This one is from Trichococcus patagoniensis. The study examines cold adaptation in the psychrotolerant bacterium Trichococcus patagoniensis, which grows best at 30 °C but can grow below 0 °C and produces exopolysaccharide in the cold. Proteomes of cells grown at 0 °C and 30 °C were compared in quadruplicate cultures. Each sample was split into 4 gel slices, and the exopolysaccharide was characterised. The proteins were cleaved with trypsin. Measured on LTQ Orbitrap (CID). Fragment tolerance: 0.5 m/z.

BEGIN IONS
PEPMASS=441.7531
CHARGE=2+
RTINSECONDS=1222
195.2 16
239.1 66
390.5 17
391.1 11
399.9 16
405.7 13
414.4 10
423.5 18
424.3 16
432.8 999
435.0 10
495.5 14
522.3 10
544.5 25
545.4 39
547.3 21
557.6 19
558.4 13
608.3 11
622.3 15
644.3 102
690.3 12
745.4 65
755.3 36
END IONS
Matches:
1. HTVWLAR, probability 90%
Mods: none | Formula: C41H63N13O9 | Calculated mass: 881.4872 Da | Precursor mass error: +5.1 ppm | Matched intensity: 81% | Backbone bonds with an ion: 3 of 6
Interpreted peaks: 432.8 parent-H2O 2+, 644.3 y5, 239.1 b2, 745.4 y6, 545.4 y4